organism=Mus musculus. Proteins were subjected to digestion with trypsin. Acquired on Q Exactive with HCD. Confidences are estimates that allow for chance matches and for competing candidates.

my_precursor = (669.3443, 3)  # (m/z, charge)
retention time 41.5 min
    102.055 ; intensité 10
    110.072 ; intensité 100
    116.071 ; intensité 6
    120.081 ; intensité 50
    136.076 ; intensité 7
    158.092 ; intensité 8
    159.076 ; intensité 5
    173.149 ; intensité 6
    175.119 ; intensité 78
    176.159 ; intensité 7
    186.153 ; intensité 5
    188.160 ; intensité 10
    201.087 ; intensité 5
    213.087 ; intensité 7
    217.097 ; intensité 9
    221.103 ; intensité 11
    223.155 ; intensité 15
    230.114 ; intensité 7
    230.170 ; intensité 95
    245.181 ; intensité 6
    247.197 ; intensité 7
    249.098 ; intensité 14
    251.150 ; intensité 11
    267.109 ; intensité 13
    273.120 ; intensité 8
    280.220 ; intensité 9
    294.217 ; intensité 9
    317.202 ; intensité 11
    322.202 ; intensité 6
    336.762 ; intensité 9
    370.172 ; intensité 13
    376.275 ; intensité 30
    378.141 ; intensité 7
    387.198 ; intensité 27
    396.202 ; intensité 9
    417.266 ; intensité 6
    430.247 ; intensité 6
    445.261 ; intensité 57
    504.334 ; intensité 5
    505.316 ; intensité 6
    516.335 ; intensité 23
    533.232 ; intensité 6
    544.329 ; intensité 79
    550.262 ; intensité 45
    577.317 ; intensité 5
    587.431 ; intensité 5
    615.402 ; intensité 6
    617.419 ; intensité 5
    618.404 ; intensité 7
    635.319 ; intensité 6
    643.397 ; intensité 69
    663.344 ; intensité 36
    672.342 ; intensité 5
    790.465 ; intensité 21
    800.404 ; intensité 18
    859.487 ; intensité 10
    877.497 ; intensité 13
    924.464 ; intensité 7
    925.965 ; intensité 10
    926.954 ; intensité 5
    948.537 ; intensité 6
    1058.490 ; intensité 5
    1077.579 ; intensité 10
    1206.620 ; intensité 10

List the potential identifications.
(tmt)-SQVVFSAEEHIYPDR (99%)

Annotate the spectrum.
102.06 → imm E
110.07 → imm H
120.08 → imm F
136.08 → imm Y
158.09 → y1-NH3
159.08 → int(SA)
175.12 → y1
201.09 → int(AE)
213.09 → int(PD)
223.16 → int(HI-CO)
230.17 → intact tag
249.10 → int(EH-H2O)
251.15 → int(HI)
267.11 → int(EH)
273.12 → y2-NH3
317.20 → b1
370.17 → y3-NH3
387.20 → y3
417.27 → a2
445.26 → b2
516.34 → a3
533.23 → y4-NH3
544.33 → b3
550.26 → y4
615.40 → a4
643.40 → b4
663.34 → y5
672.34 → b10++
790.47 → b5
800.40 → y6
859.49 → b6-H2O
877.50 → b6
948.54 → b7
1058.49 → y8
1077.58 → b8
1206.62 → b9

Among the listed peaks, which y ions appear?
y1, y3, y4, y5, y6 and y8.

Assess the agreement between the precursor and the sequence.
The calculated m/z comes out at 669.3442, for an error of +0.1 ppm.

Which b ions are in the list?
b1, b2, b3, b4, b5, b6, b7, b8, b9 and b10.